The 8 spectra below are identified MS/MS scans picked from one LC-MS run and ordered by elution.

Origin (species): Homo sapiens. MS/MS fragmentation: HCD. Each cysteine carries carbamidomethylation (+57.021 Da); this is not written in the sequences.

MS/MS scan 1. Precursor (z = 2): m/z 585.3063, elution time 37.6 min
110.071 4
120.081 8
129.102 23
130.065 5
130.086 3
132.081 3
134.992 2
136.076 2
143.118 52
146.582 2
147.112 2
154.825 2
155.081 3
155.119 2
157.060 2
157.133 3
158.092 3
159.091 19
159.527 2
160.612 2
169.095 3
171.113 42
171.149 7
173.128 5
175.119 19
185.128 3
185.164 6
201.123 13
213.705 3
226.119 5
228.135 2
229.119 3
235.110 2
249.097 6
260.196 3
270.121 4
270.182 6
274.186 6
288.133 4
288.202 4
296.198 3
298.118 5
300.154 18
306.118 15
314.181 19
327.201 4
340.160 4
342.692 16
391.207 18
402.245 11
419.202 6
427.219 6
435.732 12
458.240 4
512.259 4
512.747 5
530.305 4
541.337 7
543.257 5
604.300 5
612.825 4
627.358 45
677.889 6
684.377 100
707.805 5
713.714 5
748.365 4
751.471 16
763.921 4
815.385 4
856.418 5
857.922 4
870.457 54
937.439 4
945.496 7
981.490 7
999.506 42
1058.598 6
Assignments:
175.119,y1 +R
288.202,y2 +I
402.245,y3 +N
530.305,y4 +Q
627.358,y5 +P
314.181,y5++
684.377,y6 +G
342.692,y6++
870.457,y7 +W
435.732,y7++
999.506,y8 +E
171.113,b2 +AV
300.154,b3 +E
543.257,b5 +WG
158.092,y1-NH3
427.219,y7-NH3++
981.490,y8-H2O
143.118,a2
155.081,internal GP
201.123,internal VE-CO
226.119,internal PQ
228.135,internal NI
229.119,internal VE
340.160,internal PQN
159.091,Imm-W
Likeliest peptide: AVEWGPQNIR
Confidence: confident
Alternative assignments: none

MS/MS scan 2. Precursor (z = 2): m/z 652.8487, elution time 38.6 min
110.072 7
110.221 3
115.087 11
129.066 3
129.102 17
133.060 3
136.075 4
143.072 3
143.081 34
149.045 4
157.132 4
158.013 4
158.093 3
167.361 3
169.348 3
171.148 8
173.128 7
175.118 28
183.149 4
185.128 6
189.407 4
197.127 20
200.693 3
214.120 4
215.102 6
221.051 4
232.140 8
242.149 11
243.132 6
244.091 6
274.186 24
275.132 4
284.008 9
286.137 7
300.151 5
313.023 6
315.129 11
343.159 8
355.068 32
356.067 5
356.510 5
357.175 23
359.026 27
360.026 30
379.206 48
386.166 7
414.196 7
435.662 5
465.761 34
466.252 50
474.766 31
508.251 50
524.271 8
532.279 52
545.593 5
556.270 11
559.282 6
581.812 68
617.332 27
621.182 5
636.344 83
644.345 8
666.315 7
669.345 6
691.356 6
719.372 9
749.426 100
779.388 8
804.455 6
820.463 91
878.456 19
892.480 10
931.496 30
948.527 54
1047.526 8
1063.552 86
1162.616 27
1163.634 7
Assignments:
175.118,y1 +R
232.140,y2 +G
379.206,y3 +F
508.251,y4 +E
636.344,y5 +K
749.426,y6 +L
820.463,y7 +A
948.527,y8 +Q
474.766,y8++
1063.552,y9 +D
532.279,y9++
1162.616,y10 +V
581.812,y10++
617.332,y11++ +A
143.081,b2 +AA
242.149,b3 +V
357.175,b4 +D
556.270,b6 +QA
669.345,b7 +L
158.093,y1-NH3
931.496,y8-NH3
465.761,y8-H2O++
466.252,y8-NH3++
115.087,a2
644.345,prec-NH3++
157.132,internal AL-CO
185.128,internal AL
215.102,internal VD
244.091,internal DQ
286.137,internal AVD
315.129,internal DQA
343.159,internal VDQ
414.196,internal AVDQ
Likeliest peptide: AAVDQALKEFGR
Confidence: confident
Alternative assignments: none

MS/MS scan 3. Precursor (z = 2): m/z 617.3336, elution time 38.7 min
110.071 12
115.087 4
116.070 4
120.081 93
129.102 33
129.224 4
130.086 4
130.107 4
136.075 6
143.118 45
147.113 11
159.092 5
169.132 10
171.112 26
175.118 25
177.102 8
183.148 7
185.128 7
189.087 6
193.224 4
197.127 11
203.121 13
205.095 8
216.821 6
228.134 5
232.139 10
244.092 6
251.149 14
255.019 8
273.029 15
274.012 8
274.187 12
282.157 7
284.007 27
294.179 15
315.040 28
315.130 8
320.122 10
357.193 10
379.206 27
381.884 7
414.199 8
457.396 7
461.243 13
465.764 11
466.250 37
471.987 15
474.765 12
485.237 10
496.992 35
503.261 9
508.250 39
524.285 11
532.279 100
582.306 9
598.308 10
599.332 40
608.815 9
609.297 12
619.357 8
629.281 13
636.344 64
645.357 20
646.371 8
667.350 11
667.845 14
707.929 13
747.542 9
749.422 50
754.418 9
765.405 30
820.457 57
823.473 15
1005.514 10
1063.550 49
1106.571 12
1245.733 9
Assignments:
175.118,y1 +R
232.139,y2 +G
379.206,y3 +F
508.250,y4 +E
636.344,y5 +K
749.422,y6 +L
820.457,y7 +A
474.765,y8++ +Q
1063.550,y9 +D
532.279,y9++
171.112,b2 +AV
414.199,b4 +DQ
485.237,b5 +A
598.308,b6 +L
465.764,y8-H2O++
466.250,y8-NH3++
143.118,a2
608.815,prec-NH3++
177.102,internal FG-CO
185.128,internal AL
205.095,internal FG
244.092,internal DQ
315.130,internal DQA
120.081,Imm-F
Likeliest peptide: AVDQALKEFGR
Confidence: confident
Alternative assignments: none

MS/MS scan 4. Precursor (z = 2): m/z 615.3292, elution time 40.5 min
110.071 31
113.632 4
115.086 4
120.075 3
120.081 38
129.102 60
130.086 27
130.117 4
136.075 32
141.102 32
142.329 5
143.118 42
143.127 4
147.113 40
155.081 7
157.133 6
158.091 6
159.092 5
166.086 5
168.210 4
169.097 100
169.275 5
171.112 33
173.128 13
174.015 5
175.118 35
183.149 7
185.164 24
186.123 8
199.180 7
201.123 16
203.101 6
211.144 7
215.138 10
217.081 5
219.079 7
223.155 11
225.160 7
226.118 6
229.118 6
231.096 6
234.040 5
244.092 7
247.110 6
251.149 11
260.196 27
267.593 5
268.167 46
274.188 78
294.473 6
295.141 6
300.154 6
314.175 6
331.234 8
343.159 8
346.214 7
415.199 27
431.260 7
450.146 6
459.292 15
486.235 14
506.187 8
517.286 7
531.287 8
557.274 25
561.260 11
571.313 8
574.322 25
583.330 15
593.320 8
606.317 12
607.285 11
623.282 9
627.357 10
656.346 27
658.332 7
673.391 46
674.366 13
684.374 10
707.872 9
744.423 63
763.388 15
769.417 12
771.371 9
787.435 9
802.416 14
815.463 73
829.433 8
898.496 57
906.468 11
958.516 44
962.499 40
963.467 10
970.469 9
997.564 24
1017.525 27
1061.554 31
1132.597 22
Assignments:
147.113,y1 +K
260.196,y2 +L
331.234,y3 +A
459.292,y4 +Q
574.322,y5 +D
673.391,y6 +V
744.423,y7 +A
815.463,y8 +A
962.499,y9 +M[+15.9949]
1061.554,y10 +V
531.287,y10++
1132.597,y11 +A
169.097,b2 +PA
268.167,b3 +V
415.199,b4 +M[+15.9949]
486.235,b5 +A
557.274,b6 +A
656.346,b7 +V
771.371,b8 +D
970.469,b10 +QA
129.102,y1-H2O
130.086,y1-NH3
898.496,y9-CH4SO
997.564,y10-CH4SO
906.468,b10-CH4SO
141.102,a2
583.330,prec-CH4SO++
606.317,prec-H2O++
143.118,internal AV-CO
171.112,internal AV
219.079,internal M[+15.9949]A
244.092,internal DQ
247.110,internal VM[+15.9949]
343.159,internal VDQ
Likeliest peptide: PAVM[+15.9949]AAVDQALK
Confidence: confident
Alternative assignments: none

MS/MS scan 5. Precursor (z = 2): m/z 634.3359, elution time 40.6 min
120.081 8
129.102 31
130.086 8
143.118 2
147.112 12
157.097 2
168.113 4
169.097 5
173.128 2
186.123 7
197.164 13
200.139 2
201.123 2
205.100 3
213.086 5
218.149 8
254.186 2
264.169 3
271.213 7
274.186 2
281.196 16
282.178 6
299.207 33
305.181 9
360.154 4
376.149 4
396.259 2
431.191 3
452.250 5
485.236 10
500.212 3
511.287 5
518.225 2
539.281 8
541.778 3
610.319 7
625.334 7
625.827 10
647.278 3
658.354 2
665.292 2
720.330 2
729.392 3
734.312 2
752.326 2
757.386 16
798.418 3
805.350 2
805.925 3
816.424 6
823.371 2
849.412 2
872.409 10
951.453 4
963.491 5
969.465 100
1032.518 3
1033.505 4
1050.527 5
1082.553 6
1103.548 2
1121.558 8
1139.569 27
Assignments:
147.112,y1 +K
218.149,y2 +A
305.181,y3 +S
452.250,y4 +F
539.281,y5 +S
610.319,y6 +A
757.386,y7 +F
872.409,y8 +D
969.465,y9 +P
485.236,y9++
1082.553,y10 +L
541.778,y10++
1139.569,y11 +G
186.123,b2 +KG
299.207,b3 +L
396.259,b4 +P
511.287,b5 +D
658.354,b6 +F
729.392,b7 +A
816.424,b8 +S
963.491,b9 +F
1050.527,b10 +S
1121.558,b11 +A
129.102,y1-H2O
130.086,y1-NH3
200.139,y2-H2O
201.123,y2-NH3
951.453,y9-H2O
168.113,b2-H2O
169.097,b2-NH3
281.196,b3-H2O
282.178,b3-NH3
798.418,b8-H2O
1032.518,b10-H2O
1033.505,b10-NH3
1103.548,b11-H2O
271.213,a3
625.334,prec-H2O++
625.827,prec-NH3++
213.086,internal PD
360.154,internal PDF
431.191,internal PDFA
518.225,internal PDFAS
665.292,internal PDFASF
120.081,Imm-F
Likeliest peptide: KGLPDFASFSAK
Confidence: confident
Alternative assignments: none

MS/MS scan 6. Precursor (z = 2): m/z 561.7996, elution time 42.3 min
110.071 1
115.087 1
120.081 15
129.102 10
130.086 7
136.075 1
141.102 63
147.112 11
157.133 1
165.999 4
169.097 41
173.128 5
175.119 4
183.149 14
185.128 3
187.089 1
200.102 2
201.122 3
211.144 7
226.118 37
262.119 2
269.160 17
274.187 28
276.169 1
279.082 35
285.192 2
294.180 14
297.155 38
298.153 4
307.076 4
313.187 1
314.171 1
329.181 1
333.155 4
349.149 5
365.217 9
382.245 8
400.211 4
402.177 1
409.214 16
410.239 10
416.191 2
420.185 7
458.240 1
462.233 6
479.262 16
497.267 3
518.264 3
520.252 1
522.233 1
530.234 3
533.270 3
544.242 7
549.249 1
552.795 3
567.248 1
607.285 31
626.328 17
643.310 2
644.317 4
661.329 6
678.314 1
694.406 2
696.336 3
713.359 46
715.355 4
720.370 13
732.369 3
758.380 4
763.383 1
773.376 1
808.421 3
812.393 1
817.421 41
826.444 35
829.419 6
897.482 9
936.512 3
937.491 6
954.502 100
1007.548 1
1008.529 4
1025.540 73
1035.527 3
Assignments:
147.112,y1 +K
294.180,y2 +F
365.217,y3 +A
479.262,y4 +N
626.328,y5 +F
713.359,y6 +S
826.444,y7 +L
897.482,y8 +A
954.502,y9 +G
1025.540,y10 +A
169.097,b2 +PA
226.118,b3 +G
297.155,b4 +A
410.239,b5 +L
497.267,b6 +S
758.380,b8 +FN
829.419,b9 +A
129.102,y1-H2O
130.086,y1-NH3
276.169,y2-H2O
462.233,y4-NH3
696.336,y6-NH3
812.393,b9-NH3
141.102,a2
269.160,a4
382.245,a5
552.795,prec-H2O++
157.133,internal AL-CO
173.128,internal LS-CO
185.128,internal AL
200.102,internal AGA
201.122,internal LS
262.119,internal FN
313.187,internal AGAL
329.181,internal GALS
333.155,internal FNA
349.149,internal SFN
420.185,internal SFNA
120.081,Imm-F
Likeliest peptide: PAGALSFNAFK
Confidence: confident
Alternative assignments: none

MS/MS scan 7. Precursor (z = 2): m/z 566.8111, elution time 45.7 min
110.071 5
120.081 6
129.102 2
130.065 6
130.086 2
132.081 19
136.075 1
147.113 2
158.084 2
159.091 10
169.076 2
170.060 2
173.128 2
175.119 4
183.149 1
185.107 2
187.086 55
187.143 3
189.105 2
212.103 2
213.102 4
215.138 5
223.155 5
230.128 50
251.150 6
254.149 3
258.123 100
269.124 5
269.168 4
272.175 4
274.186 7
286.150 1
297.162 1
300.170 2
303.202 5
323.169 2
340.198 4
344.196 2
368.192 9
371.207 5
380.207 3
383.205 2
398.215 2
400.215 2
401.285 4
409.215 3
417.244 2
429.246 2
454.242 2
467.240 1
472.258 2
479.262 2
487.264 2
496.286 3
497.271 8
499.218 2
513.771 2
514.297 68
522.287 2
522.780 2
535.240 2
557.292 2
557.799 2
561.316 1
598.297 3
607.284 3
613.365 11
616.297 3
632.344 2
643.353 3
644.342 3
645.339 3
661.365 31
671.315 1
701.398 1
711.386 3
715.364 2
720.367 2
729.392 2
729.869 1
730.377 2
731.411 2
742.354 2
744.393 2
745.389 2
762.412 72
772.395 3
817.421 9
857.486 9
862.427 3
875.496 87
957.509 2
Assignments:
147.113,y1 +K
303.202,y3 +GV
417.244,y4 +N
514.297,y5 +P
661.365,y6 +F
762.412,y7 +T
875.496,y8 +L
258.123,b2 +AW
371.207,b3 +L
472.258,b4 +T
129.102,y1-H2O
130.086,y1-NH3
400.215,y4-NH3
497.271,y5-NH3
644.342,y6-NH3
745.389,y7-NH3
857.486,y8-H2O
429.246,y8-H2O++
522.287,y9-H2O++
522.780,y9-NH3++
454.242,b4-H2O
230.128,a2
557.799,prec-H2O++
187.143,internal LT-CO
212.103,internal PN
215.138,internal LT
269.124,internal PNG
272.175,internal WL-CO
300.170,internal WL
368.192,internal PNGV
120.081,Imm-F
159.091,Imm-W
Likeliest peptide: AWLTFPNGVK
Confidence: confident
Alternative assignments: none

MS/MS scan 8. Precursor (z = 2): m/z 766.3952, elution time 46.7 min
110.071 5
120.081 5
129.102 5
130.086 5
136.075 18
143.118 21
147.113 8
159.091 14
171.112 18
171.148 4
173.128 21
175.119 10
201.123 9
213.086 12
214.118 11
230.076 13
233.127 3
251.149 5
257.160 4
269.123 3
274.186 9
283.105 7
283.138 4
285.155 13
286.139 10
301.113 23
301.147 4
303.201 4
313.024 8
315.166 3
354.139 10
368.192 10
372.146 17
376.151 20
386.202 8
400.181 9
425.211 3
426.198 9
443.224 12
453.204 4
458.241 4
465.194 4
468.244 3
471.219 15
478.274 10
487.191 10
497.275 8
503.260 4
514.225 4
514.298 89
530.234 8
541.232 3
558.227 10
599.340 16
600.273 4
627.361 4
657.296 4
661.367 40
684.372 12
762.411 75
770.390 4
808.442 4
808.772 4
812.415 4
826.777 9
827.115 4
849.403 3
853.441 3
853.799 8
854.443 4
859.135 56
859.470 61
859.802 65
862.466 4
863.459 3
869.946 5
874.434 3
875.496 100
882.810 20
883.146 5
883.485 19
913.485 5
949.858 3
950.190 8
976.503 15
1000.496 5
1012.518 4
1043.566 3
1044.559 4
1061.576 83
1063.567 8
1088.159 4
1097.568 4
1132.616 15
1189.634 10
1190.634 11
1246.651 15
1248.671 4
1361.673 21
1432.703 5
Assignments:
147.113,y1 +K
303.201,y3 +GV
514.298,y5 +PN
661.367,y6 +F
762.411,y7 +T
875.496,y8 +L
1061.576,y9 +W
1132.616,y10 +A
1189.634,y11 +G
1246.651,y12 +G
1361.673,y13 +D
1432.703,y14 +A
171.112,b2 +VA
286.139,b3 +D
400.181,b5 +GG
471.219,b6 +A
657.296,b7 +W
770.390,b8 +L
129.102,y1-H2O
130.086,y1-NH3
497.275,y5-NH3
1043.566,y9-H2O
1044.559,y9-NH3
453.204,b6-H2O
1000.496,b10-H2O
143.118,a2
443.224,a6
230.076,internal DGG
269.123,internal PNG
301.113,internal ADGG
368.192,internal PNGV
120.081,Imm-F
159.091,Imm-W
1190.634,y11 iso1
Likeliest peptide: VADGGAWLTFPNGVK
Confidence: confident
Alternative assignments: none